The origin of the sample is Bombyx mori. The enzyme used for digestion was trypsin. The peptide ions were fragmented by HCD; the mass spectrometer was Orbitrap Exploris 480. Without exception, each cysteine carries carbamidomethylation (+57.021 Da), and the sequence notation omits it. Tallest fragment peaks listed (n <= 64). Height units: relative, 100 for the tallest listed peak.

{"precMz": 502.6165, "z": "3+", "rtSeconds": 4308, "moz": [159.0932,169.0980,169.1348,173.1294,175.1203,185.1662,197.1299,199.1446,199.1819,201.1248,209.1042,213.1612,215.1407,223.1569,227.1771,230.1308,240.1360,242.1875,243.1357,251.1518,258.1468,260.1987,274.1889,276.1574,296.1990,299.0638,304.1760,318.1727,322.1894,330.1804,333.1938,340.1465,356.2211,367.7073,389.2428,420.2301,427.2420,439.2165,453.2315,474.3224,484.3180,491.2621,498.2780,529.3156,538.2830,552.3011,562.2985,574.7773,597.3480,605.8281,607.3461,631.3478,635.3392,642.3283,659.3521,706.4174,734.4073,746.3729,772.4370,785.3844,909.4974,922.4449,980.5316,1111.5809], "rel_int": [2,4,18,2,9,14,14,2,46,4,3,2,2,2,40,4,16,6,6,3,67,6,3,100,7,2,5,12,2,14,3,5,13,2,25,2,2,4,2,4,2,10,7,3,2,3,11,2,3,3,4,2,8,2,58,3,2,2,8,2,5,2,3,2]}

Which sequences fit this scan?
* VPVVMAHLPAGTSAR: 0.99

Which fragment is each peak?
ion	m/z
a2	169.1348
y1	175.1203
b2	197.1299
b3	296.1990
internal AHL	322.1894
y7^2+	330.1804
y3	333.1938
internal MAH	340.1465
b7^2+	367.7073
internal PVVM	427.2420
internal VMAH	439.2165
internal MAHL	453.2315
y5	491.2621
internal PVVMA	498.2780
y6	562.2985
b6	597.3480
y12^2+	605.8281
internal PVVMAH	635.3392
y7-NH3	642.3283
y7	659.3521
a7	706.4174
b7	734.4073
y8	772.4370
y9	909.4974
y10	980.5316
y11	1111.5809

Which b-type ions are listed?
b2, b3, b6 and b7.